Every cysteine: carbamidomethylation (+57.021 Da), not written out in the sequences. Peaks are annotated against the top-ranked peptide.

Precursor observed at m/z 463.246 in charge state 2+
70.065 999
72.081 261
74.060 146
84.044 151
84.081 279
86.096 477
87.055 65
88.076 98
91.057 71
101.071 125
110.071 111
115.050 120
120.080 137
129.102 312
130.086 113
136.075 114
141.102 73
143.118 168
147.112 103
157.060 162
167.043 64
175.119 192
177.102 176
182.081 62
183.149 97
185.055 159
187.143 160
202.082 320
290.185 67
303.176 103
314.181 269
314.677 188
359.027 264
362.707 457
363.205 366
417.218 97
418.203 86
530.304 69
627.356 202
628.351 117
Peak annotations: 70.065 [immonium P]; 86.096 [immonium L/I]; 362.707 [y7²⁺]; 202.082 [b2]; 314.181 [y6²⁺]; 627.356 [y6]; 175.119 [y1]; 185.055 [b2-NH3]; 303.176 [y3]; 417.218 [y4]; 530.304 [y5]; 87.055 [immonium N]
First choice: SNPPLNGAR, medium, 75%; SNPPINGAR, very low, 25%
Neutral mass: 924.477 Da

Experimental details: Proteins were proteolysed with trypsin. Fragmented by HCD.